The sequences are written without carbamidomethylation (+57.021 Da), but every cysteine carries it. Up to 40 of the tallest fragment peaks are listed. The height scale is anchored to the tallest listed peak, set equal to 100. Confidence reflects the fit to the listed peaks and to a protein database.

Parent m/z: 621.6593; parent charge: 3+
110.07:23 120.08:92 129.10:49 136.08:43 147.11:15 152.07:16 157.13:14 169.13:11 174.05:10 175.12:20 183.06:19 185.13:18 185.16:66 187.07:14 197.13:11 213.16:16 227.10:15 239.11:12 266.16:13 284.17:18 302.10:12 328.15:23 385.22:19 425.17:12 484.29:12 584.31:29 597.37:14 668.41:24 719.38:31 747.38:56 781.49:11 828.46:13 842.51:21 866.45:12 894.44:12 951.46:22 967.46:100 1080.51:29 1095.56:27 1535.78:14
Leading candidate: LVDPETLKPTEFQW(kyn)R (very low)
Fragment annotation: 120.08 (immonium F), 175.12 (y1), 185.16 (a2), 213.16 (b2), 328.15 (int PET), 967.46 (y7), 1095.56 (y8), 1535.78 (y12)

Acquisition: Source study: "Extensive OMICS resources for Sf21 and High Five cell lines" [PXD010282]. The study covers Spodoptera frugiperda and Trichoplusia ni. The digestion used trypsin. Peaks come from MaxQuant's processed lists, in which most multiply charged fragments are given as 1+.